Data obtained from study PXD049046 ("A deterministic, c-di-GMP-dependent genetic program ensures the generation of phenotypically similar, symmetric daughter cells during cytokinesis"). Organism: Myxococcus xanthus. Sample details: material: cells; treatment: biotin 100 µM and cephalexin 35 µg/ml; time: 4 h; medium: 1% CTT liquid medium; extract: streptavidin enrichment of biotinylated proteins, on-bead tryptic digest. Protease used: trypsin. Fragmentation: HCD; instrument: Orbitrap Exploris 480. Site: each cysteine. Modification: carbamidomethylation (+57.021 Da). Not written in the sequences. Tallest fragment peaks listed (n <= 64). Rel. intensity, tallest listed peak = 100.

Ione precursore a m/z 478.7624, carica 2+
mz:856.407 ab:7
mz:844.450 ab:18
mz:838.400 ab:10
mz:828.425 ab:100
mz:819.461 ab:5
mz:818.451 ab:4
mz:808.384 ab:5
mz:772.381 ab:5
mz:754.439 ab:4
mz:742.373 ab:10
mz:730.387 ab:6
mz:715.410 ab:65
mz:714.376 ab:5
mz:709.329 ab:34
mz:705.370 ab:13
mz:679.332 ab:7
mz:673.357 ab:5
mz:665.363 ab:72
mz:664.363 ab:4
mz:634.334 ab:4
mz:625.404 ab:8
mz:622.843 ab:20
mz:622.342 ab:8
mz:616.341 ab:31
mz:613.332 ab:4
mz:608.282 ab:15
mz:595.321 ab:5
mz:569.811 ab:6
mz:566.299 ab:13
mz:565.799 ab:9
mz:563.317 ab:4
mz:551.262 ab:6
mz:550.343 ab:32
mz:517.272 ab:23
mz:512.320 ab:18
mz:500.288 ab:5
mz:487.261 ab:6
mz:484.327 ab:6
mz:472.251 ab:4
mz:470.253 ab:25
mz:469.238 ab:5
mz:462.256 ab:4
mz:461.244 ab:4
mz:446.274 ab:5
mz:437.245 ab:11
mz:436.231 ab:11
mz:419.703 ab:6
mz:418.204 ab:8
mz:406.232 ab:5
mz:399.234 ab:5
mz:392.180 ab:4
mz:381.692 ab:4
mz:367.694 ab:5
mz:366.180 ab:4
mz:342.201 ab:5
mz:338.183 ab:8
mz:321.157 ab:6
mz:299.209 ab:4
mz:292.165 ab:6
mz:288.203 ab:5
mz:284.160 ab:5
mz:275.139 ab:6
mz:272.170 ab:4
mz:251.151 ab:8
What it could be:
1. KYDLVYR (confidence 99%)
Calculated monoisotopic mass: 955.5127 Da
Error: -2.6 ppm
Explained intensity: 30%
Bond coverage: 3 of 6
Neutral mass: 955.510 Da
Residues whose order the peaks leave open: D3-V5, Y6-R7
Fragment matches: 338.183 [y2], 665.363 [y5], 828.425 [y6], 292.165 [b2], 321.157 [y2-NH3], 275.139 [b2-NH3], 470.253 [precursor-NH3²⁺], 392.180 [internal YDL]